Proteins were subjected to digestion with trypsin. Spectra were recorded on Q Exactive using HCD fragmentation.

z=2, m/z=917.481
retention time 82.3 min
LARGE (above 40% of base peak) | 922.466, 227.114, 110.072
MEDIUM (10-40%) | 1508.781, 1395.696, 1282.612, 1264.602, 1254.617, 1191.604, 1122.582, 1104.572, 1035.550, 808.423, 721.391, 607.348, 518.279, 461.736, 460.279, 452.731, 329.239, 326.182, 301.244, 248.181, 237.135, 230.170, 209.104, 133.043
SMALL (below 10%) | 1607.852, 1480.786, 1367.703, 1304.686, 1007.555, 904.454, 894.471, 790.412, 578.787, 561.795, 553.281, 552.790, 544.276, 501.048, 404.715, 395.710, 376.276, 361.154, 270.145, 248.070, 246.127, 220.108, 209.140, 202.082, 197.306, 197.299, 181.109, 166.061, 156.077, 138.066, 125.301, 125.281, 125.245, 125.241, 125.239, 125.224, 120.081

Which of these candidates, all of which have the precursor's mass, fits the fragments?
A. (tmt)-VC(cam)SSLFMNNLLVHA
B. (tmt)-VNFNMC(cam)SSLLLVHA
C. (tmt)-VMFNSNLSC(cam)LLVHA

C fits best. Matched b and y ions stand at 7 for A, 7 for B and 14 for C.

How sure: almost certain, 99%
Ions assigned: 110.072 Imm-H | 120.081 Imm-F | 133.043 Imm-C(cam) | 202.082 int(NS) | 209.104 y2-H2O | 209.140 int(VH-CO) | 227.114 y2 | 230.170 intact tag | 237.135 int(VH) | 248.070 int(SC(cam)) | 301.244 a1 | 326.182 y3 | 329.239 b1 | 361.154 int(LSC(cam)) | 460.279 b2 | 607.348 b3 | 721.391 b4 | 790.412 b5-H2O | 808.423 b5 | 894.471 a6 | 904.454 b6-H2O | 922.466 b6 | 1007.555 a7 | 1035.550 b7 | 1104.572 b8-H2O | 1122.582 b8 | 1254.617 a9 | 1264.602 b9-H2O | 1282.612 b9 | 1367.703 a10 | 1395.696 b10 | 1480.786 a11 | 1508.781 b11 | 1607.852 b12